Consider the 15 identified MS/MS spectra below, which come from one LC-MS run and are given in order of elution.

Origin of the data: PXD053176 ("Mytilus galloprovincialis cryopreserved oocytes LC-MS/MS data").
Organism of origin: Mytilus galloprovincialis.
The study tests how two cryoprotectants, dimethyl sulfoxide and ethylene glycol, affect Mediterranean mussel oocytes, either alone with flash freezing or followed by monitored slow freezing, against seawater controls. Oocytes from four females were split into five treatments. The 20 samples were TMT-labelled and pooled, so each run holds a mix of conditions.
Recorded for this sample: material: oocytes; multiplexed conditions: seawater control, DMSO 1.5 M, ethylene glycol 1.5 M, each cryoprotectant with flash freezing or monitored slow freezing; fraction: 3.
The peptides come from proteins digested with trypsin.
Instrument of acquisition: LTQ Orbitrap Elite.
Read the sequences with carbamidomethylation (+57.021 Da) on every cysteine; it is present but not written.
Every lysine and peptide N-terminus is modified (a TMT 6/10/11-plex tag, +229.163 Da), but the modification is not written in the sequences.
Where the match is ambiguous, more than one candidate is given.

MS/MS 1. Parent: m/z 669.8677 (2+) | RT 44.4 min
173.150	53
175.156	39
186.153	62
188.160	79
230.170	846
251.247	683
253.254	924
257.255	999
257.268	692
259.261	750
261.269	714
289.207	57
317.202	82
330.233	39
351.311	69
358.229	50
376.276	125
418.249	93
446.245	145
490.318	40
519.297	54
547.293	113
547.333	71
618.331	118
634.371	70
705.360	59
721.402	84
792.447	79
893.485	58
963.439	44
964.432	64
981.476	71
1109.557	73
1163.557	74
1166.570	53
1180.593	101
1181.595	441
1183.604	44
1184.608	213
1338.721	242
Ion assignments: 230.170 = intact tag, 289.207 = a1, 317.202 = b1, 376.276 = y1, 418.249 = a2, 446.245 = b2, 490.318 = y2, 519.297 = a3, 547.293 = b3, 547.333 = y3, 618.331 = b4, 634.371 = y4, 705.360 = b5, 721.402 = y5, 792.447 = y6, 893.485 = y7, 1338.721 = prec
Possible sequences:
1) SETASSGNK 0.90
Precursor mass error: +1.2 ppm; Source protein: Translation initiation factor 4E (MGAL_10B077300, A0A8B6BYL3); Species: Mytilus galloprovincialis; Stretches of unproven order: none

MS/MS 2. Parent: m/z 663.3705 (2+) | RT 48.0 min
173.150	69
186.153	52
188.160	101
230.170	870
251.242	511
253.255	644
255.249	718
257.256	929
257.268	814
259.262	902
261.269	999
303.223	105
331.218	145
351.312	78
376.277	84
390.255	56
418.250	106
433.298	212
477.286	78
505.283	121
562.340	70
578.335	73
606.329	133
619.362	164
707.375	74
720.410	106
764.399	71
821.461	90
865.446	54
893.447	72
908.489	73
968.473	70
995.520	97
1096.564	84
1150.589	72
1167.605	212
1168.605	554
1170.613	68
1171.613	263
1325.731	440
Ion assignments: 230.170 = intact tag, 303.223 = a1, 331.218 = b1, 376.277 = y1, 390.255 = a2, 418.250 = b2, 433.298 = y2, 477.286 = a3, 505.283 = b3, 562.340 = y3, 578.335 = a4, 606.329 = b4, 619.362 = y4, 707.375 = b5, 720.410 = y5, 764.399 = b6, 821.461 = y6, 865.446 = a7, 893.447 = b7, 908.489 = y7, 995.520 = y8, 1325.731 = prec
Possible sequences:
1) TSSTTGEGK 0.99
Precursor mass error: +1.8 ppm; Source protein: Peptidase S54 rhomboid domain-containing protein (MGAL_10B039153, A0A8B6CLZ0); Species: Mytilus galloprovincialis; Stretches of unproven order: none

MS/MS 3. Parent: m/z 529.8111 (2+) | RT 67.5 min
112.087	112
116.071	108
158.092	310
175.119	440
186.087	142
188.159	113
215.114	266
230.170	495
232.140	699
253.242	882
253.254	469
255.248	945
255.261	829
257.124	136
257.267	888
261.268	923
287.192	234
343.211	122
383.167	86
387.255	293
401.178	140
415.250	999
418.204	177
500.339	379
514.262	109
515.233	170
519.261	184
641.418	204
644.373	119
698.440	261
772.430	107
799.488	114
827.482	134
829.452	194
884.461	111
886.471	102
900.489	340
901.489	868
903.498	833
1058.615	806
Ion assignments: 112.087 = imm. R-NH3, 158.092 = y1-NH3, 175.119 = y1, 215.114 = y2-NH3, 230.170 = intact tag, 232.140 = y2, 287.192 = b1, 387.255 = a2, 401.178 = y4-NH3, 415.250 = b2, 418.204 = y4, 500.339 = a3, 514.262 = y5-NH3, 641.418 = b4, 644.373 = y6, 698.440 = b5, 772.430 = y7, 799.488 = a6, 827.482 = b6, 1058.615 = prec
Possible sequences:
1) GQIIGEGR 0.99
Precursor mass error: -0.6 ppm; Stretches of unproven order: none

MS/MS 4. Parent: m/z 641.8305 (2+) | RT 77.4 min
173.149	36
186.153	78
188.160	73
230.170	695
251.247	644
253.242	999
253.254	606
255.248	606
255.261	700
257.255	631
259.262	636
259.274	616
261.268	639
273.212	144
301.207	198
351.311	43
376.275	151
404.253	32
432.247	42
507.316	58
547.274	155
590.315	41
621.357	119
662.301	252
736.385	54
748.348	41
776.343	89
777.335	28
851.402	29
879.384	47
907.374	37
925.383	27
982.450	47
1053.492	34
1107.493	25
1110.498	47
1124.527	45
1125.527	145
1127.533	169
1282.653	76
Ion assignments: 230.170 = intact tag, 273.212 = a1, 301.207 = b1, 376.275 = y1, 404.253 = a2, 432.247 = b2, 507.316 = y2, 547.274 = b3, 621.357 = y3, 662.301 = b4, 736.385 = y4, 748.348 = a5, 776.343 = b5, 982.450 = y6, 1282.653 = prec
Possible sequences:
1) AMDDNMK 0.99
Precursor mass error: +0.1 ppm; Stretches of unproven order: none

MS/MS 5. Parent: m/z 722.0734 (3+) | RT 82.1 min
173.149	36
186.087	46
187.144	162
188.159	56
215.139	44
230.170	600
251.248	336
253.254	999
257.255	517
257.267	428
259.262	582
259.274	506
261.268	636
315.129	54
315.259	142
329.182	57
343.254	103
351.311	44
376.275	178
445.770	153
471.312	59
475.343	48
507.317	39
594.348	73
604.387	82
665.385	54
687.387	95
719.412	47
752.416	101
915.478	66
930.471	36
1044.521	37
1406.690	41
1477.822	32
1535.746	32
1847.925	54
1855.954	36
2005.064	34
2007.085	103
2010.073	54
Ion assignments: 230.170 = intact tag, 315.259 = a1, 343.254 = b1, 376.275 = y1, 471.312 = b2, 475.343 = y2, 604.387 = y3, 687.387 = b4, 719.412 = y4, 930.471 = b6, 1477.822 = y9
Possible sequences:
1) IQTDNESAKDEVK 0.90
Precursor mass error: -0.4 ppm; Source protein: Kinesin-like protein (MGAL_10B045046, A0A8B6GL53); Species: Mytilus galloprovincialis; Stretches of unproven order: T3-D4, N5-E6, S7-K9

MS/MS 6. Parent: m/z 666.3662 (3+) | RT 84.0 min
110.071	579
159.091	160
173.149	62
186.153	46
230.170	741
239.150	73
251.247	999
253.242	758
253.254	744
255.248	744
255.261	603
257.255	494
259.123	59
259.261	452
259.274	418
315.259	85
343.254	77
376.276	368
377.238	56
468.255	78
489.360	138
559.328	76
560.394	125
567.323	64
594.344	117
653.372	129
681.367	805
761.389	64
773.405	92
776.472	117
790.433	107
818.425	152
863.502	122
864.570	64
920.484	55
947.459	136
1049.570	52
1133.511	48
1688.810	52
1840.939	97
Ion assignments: 230.170 = intact tag, 315.259 = a1, 343.254 = b1, 376.276 = y1, 559.328 = b3, 761.389 = b5, 864.570 = y3, 1133.511 = b8
Possible sequences:
1) ITDSDQEDMKK 0.90
Precursor mass error: +0.6 ppm; Source protein: Bifunctional purine biosynthesis protein ATIC (MGAL_10B056765, A0A8B6CPA4); Species: Mytilus galloprovincialis; Stretches of unproven order: T2-D3, S4-D5, Q6-D8, M9-K10

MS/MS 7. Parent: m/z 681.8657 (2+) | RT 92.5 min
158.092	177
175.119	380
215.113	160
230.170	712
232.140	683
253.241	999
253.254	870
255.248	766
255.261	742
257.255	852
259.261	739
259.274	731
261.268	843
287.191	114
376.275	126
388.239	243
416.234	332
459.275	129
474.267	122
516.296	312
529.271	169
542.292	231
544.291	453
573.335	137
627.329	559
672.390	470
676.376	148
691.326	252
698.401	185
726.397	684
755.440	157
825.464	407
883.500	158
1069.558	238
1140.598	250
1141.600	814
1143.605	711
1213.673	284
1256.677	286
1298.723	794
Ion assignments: 158.092 = y1-NH3, 175.119 = y1, 215.113 = y2-NH3, 230.170 = intact tag, 232.140 = y2, 287.191 = b1, 388.239 = a2, 416.234 = b2, 474.267 = y4, 516.296 = a3, 544.291 = b3, 573.335 = y5, 627.329 = b4-CH4SO, 691.326 = b4, 726.397 = b5-CH4SO, 755.440 = y7-CH4SO, 825.464 = b6-CH4SO, 883.500 = y8-CH4SO
Possible sequences:
1) GEQM(+15.99)VVIEGR 0.99
Precursor mass error: -0.5 ppm; Stretches of unproven order: I7-E8

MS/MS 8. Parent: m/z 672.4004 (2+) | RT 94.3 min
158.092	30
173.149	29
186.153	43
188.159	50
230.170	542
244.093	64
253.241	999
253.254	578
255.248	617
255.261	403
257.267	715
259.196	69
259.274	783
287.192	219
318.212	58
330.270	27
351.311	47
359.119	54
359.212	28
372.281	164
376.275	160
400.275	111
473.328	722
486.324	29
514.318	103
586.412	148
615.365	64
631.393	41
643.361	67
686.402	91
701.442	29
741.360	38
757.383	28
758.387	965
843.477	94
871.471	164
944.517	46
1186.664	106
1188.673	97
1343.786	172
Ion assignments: 230.170 = intact tag, 259.196 = a1, 287.192 = b1, 359.119 = int. NED, 372.281 = a2, 376.275 = y1, 400.275 = b2, 473.328 = y2, 486.324 = a3, 514.318 = b3, 586.412 = y3, 615.365 = a4, 643.361 = b4, 701.442 = y4, 741.360 = b5-NH3, 758.387 = b5, 843.477 = a6, 871.471 = b6, 944.517 = y6, 1343.786 = prec
Possible sequences:
1) GINEDIPK 0.99
Precursor mass error: +0.0 ppm; Stretches of unproven order: none

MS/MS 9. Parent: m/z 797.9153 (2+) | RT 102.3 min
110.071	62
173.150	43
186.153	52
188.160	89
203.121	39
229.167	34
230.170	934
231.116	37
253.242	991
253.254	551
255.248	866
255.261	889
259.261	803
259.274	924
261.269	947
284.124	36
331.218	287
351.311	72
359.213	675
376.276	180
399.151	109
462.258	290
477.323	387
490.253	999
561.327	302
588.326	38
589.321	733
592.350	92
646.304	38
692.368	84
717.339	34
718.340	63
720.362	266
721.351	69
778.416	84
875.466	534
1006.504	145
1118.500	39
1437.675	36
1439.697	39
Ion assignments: 230.170 = intact tag, 284.124 = int. PGE, 331.218 = a1, 359.213 = b1, 376.276 = y1, 399.151 = int. PGED, 462.258 = a2, 477.323 = y2, 490.253 = b2, 561.327 = a3, 589.321 = b3, 592.350 = y3, 692.368 = a4, 720.362 = b4, 778.416 = y5, 875.466 = y6, 1006.504 = y7, 1118.500 = b8
Possible sequences:
1) EMVMPGEDTK 0.99
Precursor mass error: +0.8 ppm; Source protein: Elongation factor Tu, mitochondrial (MGAL_10B052720, A0A8B6EGY0); Species: Mytilus galloprovincialis; Stretches of unproven order: G6-E7

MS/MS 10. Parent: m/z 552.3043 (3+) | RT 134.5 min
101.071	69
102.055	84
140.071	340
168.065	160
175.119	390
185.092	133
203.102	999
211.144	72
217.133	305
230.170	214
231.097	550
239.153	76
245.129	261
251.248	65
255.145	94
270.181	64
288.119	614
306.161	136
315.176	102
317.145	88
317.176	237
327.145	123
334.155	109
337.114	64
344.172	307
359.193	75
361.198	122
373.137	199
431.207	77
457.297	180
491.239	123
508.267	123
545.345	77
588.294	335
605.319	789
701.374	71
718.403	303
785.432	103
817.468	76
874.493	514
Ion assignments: 101.071 = imm. Q, 102.055 = imm. E, 175.119 = y1, 230.170 = intact tag, 255.145 = y2-NH3, 306.161 = y5-H2O^2, 457.297 = b2, 785.432 = b5
Possible sequences:
1) INVNDLQDEIPR 0.90
Precursor mass error: +1.3 ppm; Source protein: Protocadherin Fat 4 (MGAL_10B063064, A0A8B6DLH2); Species: Mytilus galloprovincialis; Stretches of unproven order: I1-N2, V3-D5, L6-P11

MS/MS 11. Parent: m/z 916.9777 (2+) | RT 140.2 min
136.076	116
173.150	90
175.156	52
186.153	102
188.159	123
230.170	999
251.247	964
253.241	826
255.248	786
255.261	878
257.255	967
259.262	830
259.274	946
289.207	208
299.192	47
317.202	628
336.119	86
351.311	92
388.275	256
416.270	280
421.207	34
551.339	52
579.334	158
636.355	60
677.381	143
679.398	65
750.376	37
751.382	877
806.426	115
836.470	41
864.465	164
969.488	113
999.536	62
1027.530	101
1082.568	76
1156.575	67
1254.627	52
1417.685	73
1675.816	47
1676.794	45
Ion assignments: 136.076 = imm. Y, 230.170 = intact tag, 289.207 = a1, 317.202 = b1, 336.119 = int. YGD, 388.275 = a2, 416.270 = b2, 551.339 = a3, 579.334 = b3, 636.355 = b4, 677.381 = y3, 751.382 = b5, 806.426 = y4, 836.470 = a6, 864.465 = b6, 969.488 = y5, 999.536 = a7, 1027.530 = b7, 1082.568 = y6, 1156.575 = b8, 1254.627 = y8, 1417.685 = y9
Possible sequences:
1) SVYGDIYEKDW 0.99
Precursor mass error: +0.6 ppm; Source protein: Uncharacterized protein (MGAL_10B007170, A0A8B6D801); Species: Mytilus galloprovincialis; Stretches of unproven order: K9-W11

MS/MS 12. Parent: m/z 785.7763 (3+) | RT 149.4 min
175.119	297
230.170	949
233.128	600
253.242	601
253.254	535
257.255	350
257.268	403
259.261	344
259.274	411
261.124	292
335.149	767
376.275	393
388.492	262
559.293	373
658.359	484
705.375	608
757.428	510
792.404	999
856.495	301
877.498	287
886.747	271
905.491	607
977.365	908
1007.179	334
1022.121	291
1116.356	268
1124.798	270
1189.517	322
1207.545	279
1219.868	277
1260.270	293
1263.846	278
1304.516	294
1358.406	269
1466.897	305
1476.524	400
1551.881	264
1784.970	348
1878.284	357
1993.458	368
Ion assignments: 230.170 = intact tag, 376.275 = y1, 559.293 = b3, 658.359 = b4, 757.428 = b5, 856.495 = b6
Possible sequences:
1) VDDVVVTVGLQPNDDIAK 0.90
Precursor mass error: -1.2 ppm; Source protein: Programmed cell death 8 (Apoptosis-inducing factor) (MGAL_10B067766, A0A8B6CT11); Species: Mytilus galloprovincialis; Stretches of unproven order: V1-D3, T7-A17

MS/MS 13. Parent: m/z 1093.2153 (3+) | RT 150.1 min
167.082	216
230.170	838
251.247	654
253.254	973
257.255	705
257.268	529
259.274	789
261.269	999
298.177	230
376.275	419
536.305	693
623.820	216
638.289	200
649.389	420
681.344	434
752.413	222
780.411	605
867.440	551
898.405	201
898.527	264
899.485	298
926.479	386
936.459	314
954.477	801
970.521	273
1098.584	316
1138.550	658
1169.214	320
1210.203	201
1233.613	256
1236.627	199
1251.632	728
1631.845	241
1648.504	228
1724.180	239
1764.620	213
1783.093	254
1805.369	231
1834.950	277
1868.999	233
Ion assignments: 230.170 = intact tag, 298.177 = int. PSL, 376.275 = y1, 536.305 = y2, 649.389 = y3, 681.344 = b5, 752.413 = a6, 780.411 = b6, 867.440 = b7, 899.485 = y5, 926.479 = a8, 936.459 = b8-H2O, 954.477 = b8, 970.521 = y6, 1098.584 = y7, 1138.550 = b10, 1233.613 = b11-H2O, 1251.632 = b11, 1631.845 = b15-NH3
Possible sequences:
1) YGGSSVSSPSLIVNAAEESDQASYICK 0.90
Precursor mass error: +0.5 ppm; Source protein: Hemicentin (MGAL_10B047027, A0A8B6FU41); Species: Mytilus galloprovincialis; Stretches of unproven order: Y1-S5, P9-S10, I12-D20, S23-Y24

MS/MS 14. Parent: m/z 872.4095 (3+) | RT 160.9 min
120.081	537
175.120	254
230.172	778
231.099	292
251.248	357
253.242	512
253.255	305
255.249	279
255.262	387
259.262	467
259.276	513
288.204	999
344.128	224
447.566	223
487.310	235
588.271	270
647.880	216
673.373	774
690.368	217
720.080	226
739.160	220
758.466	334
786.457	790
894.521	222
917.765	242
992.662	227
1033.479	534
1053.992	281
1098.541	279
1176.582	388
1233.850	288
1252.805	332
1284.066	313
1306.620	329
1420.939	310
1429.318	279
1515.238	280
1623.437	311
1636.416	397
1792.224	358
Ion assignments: 120.081 = imm. F, 175.120 = y1, 230.172 = intact tag, 288.204 = y2, 344.128 = int. PMD, 487.310 = b3, 673.373 = b5, 758.466 = a6, 786.457 = b6, 1176.582 = b9
Possible sequences:
1) LGSEGLCTEEMFPMDGAGTDLR 0.90
Precursor mass error: +5.8 ppm; Source protein: NADH-ubiquinone oxidoreductase 75 kDa subunit, mitochondrial (MGAL_10B061494, A0A8B6H6W6); Species: Mytilus galloprovincialis; Stretches of unproven order: L1-S3, E4-G5, C7-E9, E10-D20

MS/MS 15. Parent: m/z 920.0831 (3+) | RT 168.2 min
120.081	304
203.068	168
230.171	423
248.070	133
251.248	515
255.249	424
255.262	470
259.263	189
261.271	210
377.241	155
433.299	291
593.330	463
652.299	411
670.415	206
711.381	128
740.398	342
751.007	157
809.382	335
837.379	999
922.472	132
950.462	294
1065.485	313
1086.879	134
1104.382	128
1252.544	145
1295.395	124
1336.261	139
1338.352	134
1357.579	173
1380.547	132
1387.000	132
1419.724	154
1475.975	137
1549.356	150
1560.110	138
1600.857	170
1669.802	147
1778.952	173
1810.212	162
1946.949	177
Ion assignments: 120.081 = imm. F, 230.171 = intact tag, 377.241 = b1, 433.299 = y2, 593.330 = y3, 652.299 = b3, 740.398 = y4, 809.382 = a5, 837.379 = b5, 922.472 = a6, 950.462 = b6, 1065.485 = b7
Possible sequences:
1) FCDGQIDCSDFSDELFCGK 0.90
Precursor mass error: +5.4 ppm; Source protein: Low-density lipoprotein receptor-related protein 4 (MGAL_10B090227, A0A8B6H8C3); Species: Mytilus galloprovincialis; Stretches of unproven order: C2-D3, G4-Q5, C8-L15, G18-K19